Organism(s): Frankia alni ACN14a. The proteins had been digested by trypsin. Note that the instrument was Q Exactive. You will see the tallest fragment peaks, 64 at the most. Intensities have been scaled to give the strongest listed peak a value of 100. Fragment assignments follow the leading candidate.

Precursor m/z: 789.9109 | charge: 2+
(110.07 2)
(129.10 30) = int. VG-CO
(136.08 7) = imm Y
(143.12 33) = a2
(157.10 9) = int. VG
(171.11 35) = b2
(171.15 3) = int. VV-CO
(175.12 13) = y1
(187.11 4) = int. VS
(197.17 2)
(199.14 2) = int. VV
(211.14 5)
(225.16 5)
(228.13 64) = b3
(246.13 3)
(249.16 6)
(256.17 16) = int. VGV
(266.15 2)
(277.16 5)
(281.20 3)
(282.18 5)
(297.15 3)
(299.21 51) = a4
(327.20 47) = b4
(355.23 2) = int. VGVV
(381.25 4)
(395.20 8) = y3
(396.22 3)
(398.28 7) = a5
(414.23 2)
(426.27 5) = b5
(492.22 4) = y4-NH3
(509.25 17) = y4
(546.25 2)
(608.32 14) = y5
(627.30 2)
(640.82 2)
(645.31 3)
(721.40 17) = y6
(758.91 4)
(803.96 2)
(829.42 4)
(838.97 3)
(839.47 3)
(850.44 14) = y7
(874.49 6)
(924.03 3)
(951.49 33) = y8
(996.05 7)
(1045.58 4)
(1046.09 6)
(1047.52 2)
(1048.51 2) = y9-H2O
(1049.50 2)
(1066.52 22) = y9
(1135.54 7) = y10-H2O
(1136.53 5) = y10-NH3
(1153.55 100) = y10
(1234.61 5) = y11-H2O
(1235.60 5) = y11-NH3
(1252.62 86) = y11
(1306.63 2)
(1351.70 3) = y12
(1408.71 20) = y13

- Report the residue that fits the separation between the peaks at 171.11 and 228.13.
  gap=57.02; residue=glycine (G); residue mass=57.02

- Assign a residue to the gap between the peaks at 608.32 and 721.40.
  Peak-to-peak difference 113.08; matches leucine or isoleucine (L/I), residue mass 113.08.

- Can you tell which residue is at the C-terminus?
  Arginine, R.

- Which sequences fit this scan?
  {"AVGVVSDTELVNGYR": 0.99}

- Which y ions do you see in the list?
  y1, y3, y4, y5, y6, y7, y8, y9, y10, y11, y12 and y13.